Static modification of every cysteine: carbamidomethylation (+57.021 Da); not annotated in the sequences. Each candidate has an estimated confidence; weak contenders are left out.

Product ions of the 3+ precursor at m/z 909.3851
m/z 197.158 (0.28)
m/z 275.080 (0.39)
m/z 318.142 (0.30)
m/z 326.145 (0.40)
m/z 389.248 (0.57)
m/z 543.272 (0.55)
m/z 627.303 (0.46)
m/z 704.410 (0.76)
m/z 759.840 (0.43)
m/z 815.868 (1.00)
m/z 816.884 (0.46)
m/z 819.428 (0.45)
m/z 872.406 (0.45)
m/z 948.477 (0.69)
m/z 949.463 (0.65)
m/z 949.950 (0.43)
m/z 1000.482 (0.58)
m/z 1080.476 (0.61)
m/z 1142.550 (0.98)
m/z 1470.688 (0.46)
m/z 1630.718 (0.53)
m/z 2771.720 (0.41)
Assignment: AGTNCCTM(ox)AICAEQGHEDAMLTIR (fairly high, 90%)
Modifications: oxidation on M8; Theoretical neutral mass: 2725.1387 Da; Precursor error: -1.9 ppm; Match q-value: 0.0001; Protein: 2-oxoglutarate:ferredoxin oxidoreductase delta subunit (forD, A0A0K2G932); Residues: 156-179; Precursor neutral mass: 2725.133 Da
Explained peaks: 275.08 = NC internal, 326.15 = b4-H2O, 389.25 = y3, 543.27 = y9 2+, 627.30 = y11-NH3 2+, 704.41 = y6, 815.87 = y14 2+, 819.43 = y7, 872.41 = y15 2+, 948.48 = y8, 1142.55 = y10, 1470.69 = y13, 1630.72 = y14

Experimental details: Organism: Nitrospira moscoviensis. Recorded for this sample: run type: fraction series; strain: M-1; genome: NZ_CP011801.1; material: cells; medium: NOB mineral salts medium with nitrite; setting: membrane bioreactor, steady state; extract: soluble protein fraction, high pH reversed-phase fractionated; fraction: high pH fraction 4. Digestion: trypsin. The data come from Q Exactive.